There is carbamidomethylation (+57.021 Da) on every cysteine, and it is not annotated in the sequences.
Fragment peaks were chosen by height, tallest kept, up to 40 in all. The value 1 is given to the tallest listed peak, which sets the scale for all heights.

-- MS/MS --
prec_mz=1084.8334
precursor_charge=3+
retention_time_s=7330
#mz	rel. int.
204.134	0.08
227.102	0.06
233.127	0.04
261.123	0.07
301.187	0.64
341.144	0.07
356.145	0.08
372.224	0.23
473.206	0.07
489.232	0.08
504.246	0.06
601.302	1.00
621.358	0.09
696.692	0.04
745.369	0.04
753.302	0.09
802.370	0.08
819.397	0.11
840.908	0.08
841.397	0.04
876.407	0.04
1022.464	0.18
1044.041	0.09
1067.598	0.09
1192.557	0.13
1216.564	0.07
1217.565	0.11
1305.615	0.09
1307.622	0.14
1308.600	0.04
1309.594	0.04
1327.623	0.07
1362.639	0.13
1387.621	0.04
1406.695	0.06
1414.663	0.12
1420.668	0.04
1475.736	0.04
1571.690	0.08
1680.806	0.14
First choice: NSSAQAFLGPENPEEPYLDGINYNCVAPGK via the M+1 peak
Estimated confidence: 85%
Could also be: NSSAQAFLGPEN[+0.9840]PEEPYLDGINYNCVAPGK 5%
Chemical formula: C142H211N37O49S | Explained intensity: 53% | Protein: Structural maintenance of chromosomes protein 1A (SMC1A, Q14683) | Protein positions: 1091-1120 | Protein's organism: Homo sapiens | Precursor neutral mass: 3251.478 Da (M+1 peak) | Order not fixed by the main ion series: N1-L8, P10-N12, P13-E15, P16-Y17, G20-I21, N22-Y23, N24-V26, G29-K30
Peak labels (first sequence): 204.134 is y2; 227.102 is internal-PE; 261.123 is a3; 301.187 is y3; 341.144 is internal-PEN; 356.145 is internal-PEE; 372.224 is y4; 489.232 is internal-PYLD; 745.369 is y7; 802.370 is b8-17; 819.397 is b8; 840.908 is y15^2+; 876.407 is b9; 1022.464 is y9; 1192.557 is y11; 1216.564 is b12; 1217.565 is b12 iso1; 1307.622 is y12; 1420.668 is y13; 1571.690 is b15; 1680.806 is y15

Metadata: Biological source: Homo sapiens. Sample details: material: cell lysate tryptic digest; method: 1D RP UHPLC-MS/MS, 180 min gradient. The peptides come from proteins digested with trypsin. Fragmentation was carried out by HCD.